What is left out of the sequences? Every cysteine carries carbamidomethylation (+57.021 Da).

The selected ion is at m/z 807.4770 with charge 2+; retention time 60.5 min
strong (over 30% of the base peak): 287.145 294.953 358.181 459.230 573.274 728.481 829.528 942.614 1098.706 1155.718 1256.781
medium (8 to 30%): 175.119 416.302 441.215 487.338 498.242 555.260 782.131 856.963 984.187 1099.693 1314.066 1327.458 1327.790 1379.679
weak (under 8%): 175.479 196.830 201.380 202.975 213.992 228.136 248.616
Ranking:
1. (ac)-MIATGGVITGLAALKR - 99%
Modified residues: acetylation on the N-terminus
Formula: C71H128N20O20S
Intensity explained: 80%
Backbone bonds with an ion: 11 of 15
Protein: Transmembrane protein 200A (TMEM200A, Q86VY9)
Location: 1-16
Protein's organism: Homo sapiens
Measured neutral mass: 1612.939 Da
Explained peaks: 175.119 -> y1, 287.145 -> b2, 358.181 -> b3, 416.302 -> y3, 441.215 -> b4-H2O, 459.230 -> b4, 487.338 -> y4, 498.242 -> b5-H2O, 555.260 -> b6-H2O, 573.274 -> b6, 728.481 -> y7, 829.528 -> y8, 942.614 -> y9, 1098.706 -> y11, 1155.718 -> y12, 1256.781 -> y13

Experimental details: The specimen is from Homo sapiens. Enzyme used for proteolysis: trypsin. Fragmented by HCD.